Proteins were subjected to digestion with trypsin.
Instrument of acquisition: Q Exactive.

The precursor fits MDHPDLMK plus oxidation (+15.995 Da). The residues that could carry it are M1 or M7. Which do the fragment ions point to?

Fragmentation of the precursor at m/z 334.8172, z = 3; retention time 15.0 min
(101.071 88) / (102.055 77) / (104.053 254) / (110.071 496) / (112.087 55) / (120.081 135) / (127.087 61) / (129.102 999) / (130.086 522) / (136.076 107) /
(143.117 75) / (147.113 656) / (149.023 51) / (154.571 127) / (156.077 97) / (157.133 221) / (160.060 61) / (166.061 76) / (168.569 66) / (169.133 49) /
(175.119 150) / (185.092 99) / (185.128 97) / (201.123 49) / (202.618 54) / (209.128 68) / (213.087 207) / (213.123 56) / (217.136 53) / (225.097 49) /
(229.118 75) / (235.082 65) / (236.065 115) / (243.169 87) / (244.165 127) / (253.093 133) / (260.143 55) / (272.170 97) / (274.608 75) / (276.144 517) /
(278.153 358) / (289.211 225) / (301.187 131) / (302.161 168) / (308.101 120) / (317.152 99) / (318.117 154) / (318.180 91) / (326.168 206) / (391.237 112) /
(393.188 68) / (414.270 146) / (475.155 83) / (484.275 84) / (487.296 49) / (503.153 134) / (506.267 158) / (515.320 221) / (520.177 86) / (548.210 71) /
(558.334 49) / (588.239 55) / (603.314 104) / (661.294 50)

y2 at 278.153, y5^2 at 302.161 and y4 at 506.267 can be explained by M1 but not by M7. M1 is the site: M[+15.9949]DHPDLMK.

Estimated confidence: firm, 98%
Fragment assignments:
129.102: y1-H2O
147.113: y1
130.086: y1-NH3
110.071: immonium H
278.153: y2
104.053: immonium M
326.168: internal PDL
302.161: y5^2
506.267: y4
391.237: y3
603.314: y5
548.210: b5-CH4SO
260.143: y2-H2O
661.294: b6-CH4SO